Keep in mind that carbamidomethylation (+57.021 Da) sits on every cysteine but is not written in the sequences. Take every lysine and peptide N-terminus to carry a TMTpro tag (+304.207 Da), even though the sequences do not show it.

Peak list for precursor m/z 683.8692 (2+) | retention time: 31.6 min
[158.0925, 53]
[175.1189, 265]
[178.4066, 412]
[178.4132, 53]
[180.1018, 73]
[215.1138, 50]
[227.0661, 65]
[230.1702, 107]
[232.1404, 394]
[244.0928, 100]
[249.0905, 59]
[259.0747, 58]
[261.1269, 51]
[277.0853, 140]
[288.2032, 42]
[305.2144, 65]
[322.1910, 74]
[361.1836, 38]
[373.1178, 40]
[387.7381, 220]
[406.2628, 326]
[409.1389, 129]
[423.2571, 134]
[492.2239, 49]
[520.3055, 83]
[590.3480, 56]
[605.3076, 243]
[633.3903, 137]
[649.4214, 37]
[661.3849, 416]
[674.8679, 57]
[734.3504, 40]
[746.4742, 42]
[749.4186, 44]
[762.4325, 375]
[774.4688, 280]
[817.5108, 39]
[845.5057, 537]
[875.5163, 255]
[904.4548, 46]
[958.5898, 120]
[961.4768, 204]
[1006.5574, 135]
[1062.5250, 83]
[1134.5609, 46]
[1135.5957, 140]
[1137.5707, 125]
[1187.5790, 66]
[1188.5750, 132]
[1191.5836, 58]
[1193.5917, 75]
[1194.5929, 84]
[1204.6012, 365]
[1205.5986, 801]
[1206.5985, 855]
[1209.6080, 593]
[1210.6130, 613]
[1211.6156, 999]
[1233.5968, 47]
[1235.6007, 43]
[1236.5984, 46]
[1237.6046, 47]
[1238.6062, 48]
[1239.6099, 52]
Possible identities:
1) TGGLELMEGR [very strong, 99%]
Cleavages seen: 9 of 9 | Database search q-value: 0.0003 | Protein: ATP-dependent 6-phosphofructokinase, muscle type (PFKM, P08237) | Protein positions: 503-512 | Protein's organism: Homo sapiens | Measured neutral mass: 1365.724 Da
Peak identities:
y1 175.1189
y2 232.1404
y3 361.1836
y4 492.2239
y5 605.3076
y6 734.3504
y8 904.4548
y9 961.4768
b1 406.2628
b3 520.3055
b4 633.3903
b5 762.4325
b6 875.5163
b7 1006.5574
b8 1135.5957
y1-NH3 158.0925
y2-NH3 215.1138
prec-H2O^2 674.8679
cleaved tag 305.2144

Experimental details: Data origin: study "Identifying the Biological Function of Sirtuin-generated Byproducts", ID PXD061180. The sample analysed here came from Homo sapiens. Digested with trypsin. Measured on Orbitrap Fusion Lumos (HCD).